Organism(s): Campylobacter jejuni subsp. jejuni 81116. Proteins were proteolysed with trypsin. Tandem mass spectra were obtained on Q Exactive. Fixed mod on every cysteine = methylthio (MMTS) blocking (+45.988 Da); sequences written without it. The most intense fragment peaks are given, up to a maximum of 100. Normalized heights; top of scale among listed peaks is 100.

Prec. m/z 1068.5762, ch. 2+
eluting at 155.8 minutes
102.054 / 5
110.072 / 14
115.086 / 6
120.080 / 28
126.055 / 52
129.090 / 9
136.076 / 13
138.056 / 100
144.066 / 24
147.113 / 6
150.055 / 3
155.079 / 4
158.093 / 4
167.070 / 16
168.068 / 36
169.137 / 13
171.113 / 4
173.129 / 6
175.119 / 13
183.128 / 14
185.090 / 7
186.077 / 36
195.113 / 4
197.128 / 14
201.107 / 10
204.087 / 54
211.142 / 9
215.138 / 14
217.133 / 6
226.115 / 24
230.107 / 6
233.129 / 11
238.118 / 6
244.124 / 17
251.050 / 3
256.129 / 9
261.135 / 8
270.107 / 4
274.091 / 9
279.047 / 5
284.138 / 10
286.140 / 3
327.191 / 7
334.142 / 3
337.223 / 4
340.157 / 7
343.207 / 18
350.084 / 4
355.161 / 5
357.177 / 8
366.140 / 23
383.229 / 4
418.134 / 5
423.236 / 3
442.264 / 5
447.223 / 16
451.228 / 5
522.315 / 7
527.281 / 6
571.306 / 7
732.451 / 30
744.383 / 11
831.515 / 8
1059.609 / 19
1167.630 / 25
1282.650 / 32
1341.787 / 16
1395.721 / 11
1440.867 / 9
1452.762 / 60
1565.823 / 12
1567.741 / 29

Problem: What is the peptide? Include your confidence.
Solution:
1. LTLENLGLDVPNISWQPAR - 98%

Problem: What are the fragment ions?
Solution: {"175.12": "y1", "343.21": "y3", "744.38": "y6", "1167.63": "y10", "1282.65": "y11", "1395.72": "y12", "1452.76": "y13", "1565.82": "y14", "215.14": "b2", "571.31": "b5", "158.09": "y1-NH3", "197.13": "b2-H2O", "286.14": "internal GLD", "357.18": "internal LEN", "102.05": "imm. E"}

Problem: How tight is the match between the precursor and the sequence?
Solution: m/z (calc) = 1068.5760; error = +0.2 ppm.